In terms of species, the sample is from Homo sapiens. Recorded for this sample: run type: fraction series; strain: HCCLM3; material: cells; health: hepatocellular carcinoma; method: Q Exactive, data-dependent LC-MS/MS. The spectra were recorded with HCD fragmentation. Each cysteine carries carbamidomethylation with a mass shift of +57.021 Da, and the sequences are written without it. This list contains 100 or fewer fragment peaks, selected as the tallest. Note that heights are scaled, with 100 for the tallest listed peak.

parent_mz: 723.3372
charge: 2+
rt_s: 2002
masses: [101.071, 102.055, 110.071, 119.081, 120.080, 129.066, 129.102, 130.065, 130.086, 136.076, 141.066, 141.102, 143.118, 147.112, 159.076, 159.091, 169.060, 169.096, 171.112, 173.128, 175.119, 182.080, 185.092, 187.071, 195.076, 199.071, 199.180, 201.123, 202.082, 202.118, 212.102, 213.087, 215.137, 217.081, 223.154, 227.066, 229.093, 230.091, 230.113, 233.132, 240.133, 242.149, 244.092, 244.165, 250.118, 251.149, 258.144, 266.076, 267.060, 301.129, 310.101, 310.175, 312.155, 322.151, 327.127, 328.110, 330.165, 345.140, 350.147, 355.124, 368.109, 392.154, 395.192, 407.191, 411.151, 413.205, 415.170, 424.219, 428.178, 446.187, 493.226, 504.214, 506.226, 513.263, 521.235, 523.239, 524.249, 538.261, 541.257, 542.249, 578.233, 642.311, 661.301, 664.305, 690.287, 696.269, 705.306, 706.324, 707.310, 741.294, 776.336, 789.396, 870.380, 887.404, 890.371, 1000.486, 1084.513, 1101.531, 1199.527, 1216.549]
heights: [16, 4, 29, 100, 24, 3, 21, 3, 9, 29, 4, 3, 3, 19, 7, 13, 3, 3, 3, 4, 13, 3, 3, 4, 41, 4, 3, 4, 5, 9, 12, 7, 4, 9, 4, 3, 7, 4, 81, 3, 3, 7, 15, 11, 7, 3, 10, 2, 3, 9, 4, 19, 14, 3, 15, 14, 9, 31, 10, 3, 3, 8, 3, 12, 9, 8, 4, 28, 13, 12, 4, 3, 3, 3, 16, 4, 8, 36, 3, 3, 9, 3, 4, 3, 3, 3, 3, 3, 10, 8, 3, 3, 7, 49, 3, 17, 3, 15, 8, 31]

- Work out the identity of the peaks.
  y1+ +K = 147.112; y2+ +Y = 310.175; y3+ +N = 424.219; y4+ +N = 538.261; y6+ +YW = 887.404; y7+ +L = 1000.486; y8+ +T = 1101.531; b2+ +TQ = 230.113; b3+ +D = 345.140; b4+ +T = 446.187; y1-H2O+ = 129.102; y1-NH3+ = 130.086; y3-NH3+ = 407.191; y4-NH3+ = 521.235; y5-NH3+ = 707.310; y6-NH3+ = 870.380; y8-NH3+ = 1084.513; y9-NH3+ = 1199.527; y10-NH3++ = 664.305; b2-H2O+ = 212.102; b2-NH3+ = 213.087; b3-H2O+ = 327.127; b3-NH3+ = 328.110; b4-H2O+ = 428.178; b5-H2O+ = 541.257; b5-NH3+ = 542.249; b6-NH3+ = 705.306; a2+ = 202.118; int. DT-H2O = 199.071; int. TL = 215.137; int. DT = 217.081; int. NN = 229.093; int. QD = 244.092; int. WN = 301.129; int. DTL-H2O = 312.155; int. DTL = 330.165; int. YW = 350.147; int. NNY = 392.154; int. WNN = 415.170; int. DTLY = 493.226; int. YWNN = 578.233; immonium Q = 101.071; immonium Y = 136.076; immonium W = 159.091

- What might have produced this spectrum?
  TQDTLYWNNYK
Assignment confidence: 0.99